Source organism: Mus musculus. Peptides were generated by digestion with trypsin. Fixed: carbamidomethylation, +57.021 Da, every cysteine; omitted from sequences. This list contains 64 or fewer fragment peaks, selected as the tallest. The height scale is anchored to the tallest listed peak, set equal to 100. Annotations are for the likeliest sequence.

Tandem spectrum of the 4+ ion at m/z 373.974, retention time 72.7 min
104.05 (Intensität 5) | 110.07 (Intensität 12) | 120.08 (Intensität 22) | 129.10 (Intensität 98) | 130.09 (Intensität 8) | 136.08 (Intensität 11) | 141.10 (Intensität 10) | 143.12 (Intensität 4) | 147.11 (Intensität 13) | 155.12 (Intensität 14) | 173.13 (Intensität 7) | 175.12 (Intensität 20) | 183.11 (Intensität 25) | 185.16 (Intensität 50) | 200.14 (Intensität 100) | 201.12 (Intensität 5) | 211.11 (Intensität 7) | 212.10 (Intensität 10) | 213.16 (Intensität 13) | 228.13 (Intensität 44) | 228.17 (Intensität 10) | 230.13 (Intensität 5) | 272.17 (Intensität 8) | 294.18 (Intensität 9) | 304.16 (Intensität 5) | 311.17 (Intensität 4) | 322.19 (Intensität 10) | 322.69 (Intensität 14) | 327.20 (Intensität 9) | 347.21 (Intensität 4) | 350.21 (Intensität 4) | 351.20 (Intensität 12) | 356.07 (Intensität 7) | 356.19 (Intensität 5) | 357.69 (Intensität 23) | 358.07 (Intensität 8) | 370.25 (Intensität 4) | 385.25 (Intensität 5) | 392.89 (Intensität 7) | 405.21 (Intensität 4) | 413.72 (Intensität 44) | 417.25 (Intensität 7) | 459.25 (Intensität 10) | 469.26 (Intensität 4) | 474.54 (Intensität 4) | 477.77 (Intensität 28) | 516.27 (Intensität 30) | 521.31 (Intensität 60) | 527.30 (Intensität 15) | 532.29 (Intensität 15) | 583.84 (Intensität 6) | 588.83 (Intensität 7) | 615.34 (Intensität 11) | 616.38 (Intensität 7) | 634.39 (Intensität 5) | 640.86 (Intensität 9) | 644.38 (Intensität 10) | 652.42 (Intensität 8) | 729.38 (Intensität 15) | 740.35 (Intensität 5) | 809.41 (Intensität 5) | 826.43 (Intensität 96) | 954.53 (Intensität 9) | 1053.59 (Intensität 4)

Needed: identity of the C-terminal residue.
R, arginine.

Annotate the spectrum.
175.12 → y1
322.19 → y2
459.25 → y3
230.13 → y3++
516.27 → y4
615.34 → y5
729.38 → y6
826.43 → y7
413.72 → y7++
954.53 → y8
477.77 → y8++
1053.59 → y9
527.30 → y9++
583.84 → y10++
640.86 → y11++
213.16 → b2
327.20 → b3
809.41 → y7-NH3
405.21 → y7-NH3++
469.26 → y8-NH3++
185.16 → a2
200.14 → internal LN-CO
212.10 → internal PN
228.13 → internal LN
228.17 → internal VK
311.17 → internal PNV
110.07 → Imm-H
120.08 → Imm-F

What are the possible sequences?
VLNIVKPNVGHFR (very high)

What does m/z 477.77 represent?
m/z 477.77, ion y8++, the last 8 residues (KPNVGHFR), charge 2+.